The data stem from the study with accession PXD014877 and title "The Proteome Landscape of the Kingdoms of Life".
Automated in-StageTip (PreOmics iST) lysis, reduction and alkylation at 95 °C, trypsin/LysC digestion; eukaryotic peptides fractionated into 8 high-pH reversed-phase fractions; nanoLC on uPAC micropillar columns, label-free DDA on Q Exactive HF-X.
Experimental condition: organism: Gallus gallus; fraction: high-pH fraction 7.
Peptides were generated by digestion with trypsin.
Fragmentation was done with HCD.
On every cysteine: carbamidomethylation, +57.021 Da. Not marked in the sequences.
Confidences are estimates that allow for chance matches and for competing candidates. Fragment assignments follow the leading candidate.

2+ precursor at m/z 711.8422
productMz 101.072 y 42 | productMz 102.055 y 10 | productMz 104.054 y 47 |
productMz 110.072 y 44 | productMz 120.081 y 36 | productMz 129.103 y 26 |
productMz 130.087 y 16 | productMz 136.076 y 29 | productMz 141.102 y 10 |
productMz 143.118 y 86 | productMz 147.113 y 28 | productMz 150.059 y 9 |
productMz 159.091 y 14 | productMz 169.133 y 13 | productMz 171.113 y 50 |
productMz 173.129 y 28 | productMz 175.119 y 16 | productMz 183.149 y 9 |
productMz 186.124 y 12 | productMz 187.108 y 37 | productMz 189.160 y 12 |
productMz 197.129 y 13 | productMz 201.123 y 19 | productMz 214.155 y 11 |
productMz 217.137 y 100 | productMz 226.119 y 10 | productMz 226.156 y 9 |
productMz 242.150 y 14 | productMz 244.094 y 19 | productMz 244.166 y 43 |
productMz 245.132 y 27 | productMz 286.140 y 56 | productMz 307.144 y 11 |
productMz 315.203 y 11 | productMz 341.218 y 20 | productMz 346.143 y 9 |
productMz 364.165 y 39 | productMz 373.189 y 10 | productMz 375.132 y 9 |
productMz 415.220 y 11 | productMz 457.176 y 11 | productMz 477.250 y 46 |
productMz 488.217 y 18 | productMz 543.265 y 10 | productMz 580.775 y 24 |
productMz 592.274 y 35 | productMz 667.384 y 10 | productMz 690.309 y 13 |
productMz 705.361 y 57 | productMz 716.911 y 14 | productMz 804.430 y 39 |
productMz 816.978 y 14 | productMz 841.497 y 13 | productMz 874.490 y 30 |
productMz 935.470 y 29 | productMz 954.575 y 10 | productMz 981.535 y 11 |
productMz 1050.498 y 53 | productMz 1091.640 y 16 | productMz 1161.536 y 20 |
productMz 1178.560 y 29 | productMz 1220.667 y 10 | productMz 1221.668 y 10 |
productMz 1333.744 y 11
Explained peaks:
imm Q 101.07
imm M 104.05
y1-H2O+ 129.10
y1-NH3+ 130.09
IG-CO internal 143.12
y1+ 147.11
IG internal 171.11
LQ-CO internal 214.16
a2+ 217.14
LQ internal 242.15
QD internal 244.09
b2+ 245.13
DIG internal 286.14
y2+ 307.14
DMV internal 346.14
y3+ 364.17
b3+ 373.19
QDM internal 375.13
y4+ 477.25
b4+ 488.22
y10-H2O++ 580.78
y5+ 592.27
y6+ 705.36
y7+ 804.43
y8+ 935.47
y9+ 1050.50
y10-NH3+ 1161.54
y10+ 1178.56
Proposed peptide: MLQDMVLDIGCK (0.99)
Molecular formula: C59H103N15O19S3 | Precursor error: -1.3 ppm | Backbone bonds with an ion: 10 of 11 | Protein match: RNA polymerase III subunit E (POLR3E, A0A8V0Z9L9) | Organism: Gallus gallus | Observed mass: 1421.670 Da